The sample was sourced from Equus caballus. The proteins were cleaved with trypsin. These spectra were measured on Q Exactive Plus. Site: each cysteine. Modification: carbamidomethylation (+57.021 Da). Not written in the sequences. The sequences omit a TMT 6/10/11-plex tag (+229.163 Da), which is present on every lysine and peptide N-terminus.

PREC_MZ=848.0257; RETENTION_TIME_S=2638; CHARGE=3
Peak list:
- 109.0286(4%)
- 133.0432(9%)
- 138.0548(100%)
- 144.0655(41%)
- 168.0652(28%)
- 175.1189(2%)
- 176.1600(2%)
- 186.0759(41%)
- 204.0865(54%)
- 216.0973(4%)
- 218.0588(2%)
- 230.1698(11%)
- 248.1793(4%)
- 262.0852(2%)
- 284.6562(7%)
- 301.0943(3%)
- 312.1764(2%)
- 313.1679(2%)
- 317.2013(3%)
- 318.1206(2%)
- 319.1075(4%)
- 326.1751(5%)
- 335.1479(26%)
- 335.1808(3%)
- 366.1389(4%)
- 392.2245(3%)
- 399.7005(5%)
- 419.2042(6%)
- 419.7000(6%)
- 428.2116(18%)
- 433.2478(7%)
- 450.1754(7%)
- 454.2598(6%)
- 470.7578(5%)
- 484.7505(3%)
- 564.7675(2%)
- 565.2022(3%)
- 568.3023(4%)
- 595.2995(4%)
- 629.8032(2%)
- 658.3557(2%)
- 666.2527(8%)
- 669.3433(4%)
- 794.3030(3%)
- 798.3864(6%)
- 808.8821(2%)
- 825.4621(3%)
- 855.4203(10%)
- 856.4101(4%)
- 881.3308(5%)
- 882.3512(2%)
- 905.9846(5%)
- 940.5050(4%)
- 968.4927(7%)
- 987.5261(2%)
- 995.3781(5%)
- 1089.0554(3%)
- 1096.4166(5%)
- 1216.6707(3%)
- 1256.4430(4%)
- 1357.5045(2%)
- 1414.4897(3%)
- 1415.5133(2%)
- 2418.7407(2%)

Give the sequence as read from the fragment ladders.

The neutral mass calculated from the precursor m/z 848.0257 and charge 3+ is 2541.055 Da.

For the y series, read from the C-terminus and start from water plus a proton (19.018):
y1 175.1189: +156.1011 = R
y2 335.1479: +160.0290 = C(+57.02)
y3 450.1754: +115.0275 = D
y4 565.2022: +115.0268 = D
y5 666.2527: +101.0505 = T
y6 794.3030: +128.0503 = Q
y7 881.3308: +87.0278 = S
y8 995.3781: +114.0473 = N
y9 1096.4166: +101.0385 = T
y10 1256.4430: +160.0264 = C(+57.02)
y11 1357.5045: +101.0615 = T
Intact peptide (MH+) less the final y ion: 1184.56 = residues left unassigned

Reading the b ions from the N-terminus, with a proton (1.007) as the start:
b1 317.2013: +316.1940 = S with the terminal +229.16
b2 454.2598: +137.0585 = H
b3 568.3023: +114.0425 = N
b4 669.3433: +101.0410 = T
b5 798.3864: +129.0431 = E
b6 855.4203: +57.0339 = G
b7 968.4927: +113.0724 = L/I

Between the cleavages of b 968.4927 and y 1357.5045, by the precursor mass: 217.07 = residues left unassigned

These steps get as far as SHNTEGL[gap 217.07]TCTNSQTDDCR, leaving the gaps open. I and L are not distinguished.

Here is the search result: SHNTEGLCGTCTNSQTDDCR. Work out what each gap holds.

217.07: C(cam)G, 217.052 by calculation
The whole peptide comes to 2541.048 Da, against 2541.055 measured.

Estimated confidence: high
Ions assigned:
* 175.12 = y(1)
* 335.15 = y(2)
* 450.18 = y(3)
* 565.20 = y(4)
* 666.25 = y(5)
* 794.30 = y(6)
* 881.33 = y(7)
* 995.38 = y(8)
* 1096.42 = y(9)
* 1256.44 = y(10)
* 1357.50 = y(11)
* 317.20 = b(1)
* 454.26 = b(2)
* 568.30 = b(3)
* 284.66 = b(3)²⁺
* 669.34 = b(4)
* 335.18 = b(4)²⁺
* 798.39 = b(5)
* 399.70 = b(5)²⁺
* 855.42 = b(6)
* 428.21 = b(6)²⁺
* 968.49 = b(7)
* 484.75 = b(7)²⁺
* 564.77 = b(8)²⁺
* 318.12 = y(2)-NH3
* 326.18 = b(4)-H2O²⁺
* 419.20 = b(6)-H2O²⁺
* 419.70 = b(6)-NH3²⁺
* 940.51 = a(7)
* 301.09 = int. CGT-H2O
* 319.11 = int. CGT
* 133.04 = Imm-C(cam)
* 230.17 = intact tag